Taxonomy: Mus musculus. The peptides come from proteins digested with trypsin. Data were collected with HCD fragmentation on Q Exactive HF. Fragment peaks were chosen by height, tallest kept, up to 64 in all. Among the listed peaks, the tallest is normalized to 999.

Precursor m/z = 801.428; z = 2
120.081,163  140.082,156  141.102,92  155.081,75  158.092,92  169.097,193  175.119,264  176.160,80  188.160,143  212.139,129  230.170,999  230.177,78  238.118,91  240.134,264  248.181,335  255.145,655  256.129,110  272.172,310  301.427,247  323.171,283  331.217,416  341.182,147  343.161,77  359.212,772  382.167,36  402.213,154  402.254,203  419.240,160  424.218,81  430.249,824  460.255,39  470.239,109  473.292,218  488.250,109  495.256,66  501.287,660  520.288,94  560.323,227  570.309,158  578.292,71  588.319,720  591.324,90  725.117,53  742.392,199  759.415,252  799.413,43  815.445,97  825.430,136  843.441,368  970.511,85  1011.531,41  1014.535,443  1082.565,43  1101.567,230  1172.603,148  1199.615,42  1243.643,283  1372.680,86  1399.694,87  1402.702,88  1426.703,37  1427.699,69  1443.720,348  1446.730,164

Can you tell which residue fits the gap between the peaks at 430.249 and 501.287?
Gap: 71.038 | Match: alanine (A) | Residue mass: 71.037

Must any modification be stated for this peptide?
Yes, the peptide bears a TMT 6/10/11-plex tag on the N-terminus.

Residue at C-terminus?
R, arginine.

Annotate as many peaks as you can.
175.119 -> y1+; 272.172 -> y2+; 419.240 -> y3+; 520.288 -> y4+; 591.324 -> y5+; 759.415 -> y7+; 1014.535 -> y10+; 1101.567 -> y11+; 1172.603 -> y12+; 1243.643 -> y13+; 359.212 -> b1+; 430.249 -> b2+; 501.287 -> b3+; 588.319 -> b4+; 742.392 -> b6+; 843.441 -> b7+; 1011.531 -> b9+; 1082.565 -> b10+; 158.092 -> y1-NH3+; 255.145 -> y2-NH3+; 402.213 -> y3-NH3+; 578.292 -> y12-NH3++; 570.309 -> b4-H2O+; 825.430 -> b7-H2O+; 331.217 -> a1+; 402.254 -> a2+; 473.292 -> a3+; 560.323 -> a4+; 815.445 -> a7+; 141.102 -> int(PA-CO); 155.081 -> int(PG); 169.097 -> int(PA); 238.118 -> int(ASP-H2O); 240.134 -> int(PAA); 256.129 -> int(ASP); 341.182 -> int(TPAA); 343.161 -> int(SPGT); 424.218 -> int(PGTPA); 488.250 -> int(PAATF); 495.256 -> int(PGTPAA); 120.081 -> imm F; 230.170 -> intact tag

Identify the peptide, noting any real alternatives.
(tmt)-EAASPGTPAATFPR
Probability correct: 99%

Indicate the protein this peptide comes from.
APC membrane recruitment protein 3 (Amer3, Q6NS69), residues 393 to 406.